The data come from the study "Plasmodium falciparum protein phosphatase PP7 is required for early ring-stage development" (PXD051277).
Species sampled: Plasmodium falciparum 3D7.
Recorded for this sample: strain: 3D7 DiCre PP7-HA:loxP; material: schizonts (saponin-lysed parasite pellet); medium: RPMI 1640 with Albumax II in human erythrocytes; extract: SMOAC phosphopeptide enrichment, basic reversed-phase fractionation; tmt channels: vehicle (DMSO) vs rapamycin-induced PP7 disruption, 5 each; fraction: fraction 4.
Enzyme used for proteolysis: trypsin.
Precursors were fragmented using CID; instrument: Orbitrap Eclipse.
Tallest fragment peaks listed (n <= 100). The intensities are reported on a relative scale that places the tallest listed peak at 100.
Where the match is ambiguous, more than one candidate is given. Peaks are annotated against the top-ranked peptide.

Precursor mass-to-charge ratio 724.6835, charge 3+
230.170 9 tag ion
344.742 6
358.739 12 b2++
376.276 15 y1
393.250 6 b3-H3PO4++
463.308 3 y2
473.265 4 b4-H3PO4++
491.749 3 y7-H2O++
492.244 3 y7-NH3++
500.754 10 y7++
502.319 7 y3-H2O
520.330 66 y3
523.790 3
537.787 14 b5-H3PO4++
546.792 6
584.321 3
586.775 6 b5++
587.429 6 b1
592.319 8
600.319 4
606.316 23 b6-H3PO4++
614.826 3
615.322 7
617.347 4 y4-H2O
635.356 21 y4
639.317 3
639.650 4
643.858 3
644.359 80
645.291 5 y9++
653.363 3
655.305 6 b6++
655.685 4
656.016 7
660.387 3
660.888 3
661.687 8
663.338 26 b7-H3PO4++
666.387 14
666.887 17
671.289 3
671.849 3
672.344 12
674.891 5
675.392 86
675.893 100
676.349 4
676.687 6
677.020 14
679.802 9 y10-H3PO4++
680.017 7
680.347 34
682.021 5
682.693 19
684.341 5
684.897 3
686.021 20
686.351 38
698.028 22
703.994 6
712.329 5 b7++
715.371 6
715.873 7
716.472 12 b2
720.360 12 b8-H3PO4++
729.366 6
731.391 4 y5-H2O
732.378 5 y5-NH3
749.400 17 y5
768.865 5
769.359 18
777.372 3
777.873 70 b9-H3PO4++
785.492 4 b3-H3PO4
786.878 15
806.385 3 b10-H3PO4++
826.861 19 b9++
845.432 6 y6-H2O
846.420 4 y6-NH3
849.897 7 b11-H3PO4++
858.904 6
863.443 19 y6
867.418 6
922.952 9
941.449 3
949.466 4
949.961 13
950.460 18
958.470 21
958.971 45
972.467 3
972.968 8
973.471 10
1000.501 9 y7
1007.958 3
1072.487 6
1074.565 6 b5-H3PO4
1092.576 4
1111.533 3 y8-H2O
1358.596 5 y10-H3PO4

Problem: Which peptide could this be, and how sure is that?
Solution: (+229.16)-K(+229.16)ES(+79.97)C(+57.02)EHNNDGSK(+229.16)
Est. probability: 0.99

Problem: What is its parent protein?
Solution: Uncharacterized protein (PF3D7_1462400, Q8IKL0), residues 2879 to 2890.

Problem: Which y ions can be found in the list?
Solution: y1, y2, y3, y4, y5, y6, y7 and y9.

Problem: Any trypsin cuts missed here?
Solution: The count is 1, after K1.